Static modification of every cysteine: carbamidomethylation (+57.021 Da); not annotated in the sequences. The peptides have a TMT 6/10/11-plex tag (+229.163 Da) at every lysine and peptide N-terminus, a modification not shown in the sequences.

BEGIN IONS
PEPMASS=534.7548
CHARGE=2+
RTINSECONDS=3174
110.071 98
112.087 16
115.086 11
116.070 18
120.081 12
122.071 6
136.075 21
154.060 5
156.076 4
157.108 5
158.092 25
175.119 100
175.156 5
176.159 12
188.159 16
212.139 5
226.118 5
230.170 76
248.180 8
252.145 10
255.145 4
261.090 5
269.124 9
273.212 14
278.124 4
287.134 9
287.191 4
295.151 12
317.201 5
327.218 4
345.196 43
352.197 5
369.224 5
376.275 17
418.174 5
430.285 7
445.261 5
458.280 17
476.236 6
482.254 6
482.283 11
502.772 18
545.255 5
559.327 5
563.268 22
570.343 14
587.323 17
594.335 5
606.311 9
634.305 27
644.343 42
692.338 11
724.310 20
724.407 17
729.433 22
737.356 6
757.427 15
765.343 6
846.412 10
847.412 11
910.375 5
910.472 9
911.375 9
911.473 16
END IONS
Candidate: N[Deamidated]MSAMER 99%
PTMs: deamidation on N1; Molecular formula: C39[13C]4H74N11[15N]O15S2; Matched intensity: 39%; Backbone bonds with an ion: 6 of 6; Residues the ladder does not order: none
Ion assignments:
mz,ion
175.119,y(1)
230.170,tag ion
345.196,b(1)
634.305,b(4)
158.092,y(1)-NH3
563.268,b(3)
724.310,y(6)
112.087,imm(R-NH3)
606.311,a(4)
287.134,y(2)-NH3
476.236,b(2)
765.343,b(5)
737.356,a(5)
545.255,b(3)-H2O
157.108,y(1)-H2O
418.174,y(3)-NH3
317.201,a(1)

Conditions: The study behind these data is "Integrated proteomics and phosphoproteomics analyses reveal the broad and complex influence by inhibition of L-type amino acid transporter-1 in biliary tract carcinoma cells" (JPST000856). The sample was prepared from Homo sapiens. Recorded for this sample: strain: KKU-213; material: biliary tract cancer cells; extract: whole proteome. Digested with trypsin. Data acquired on Q Exactive.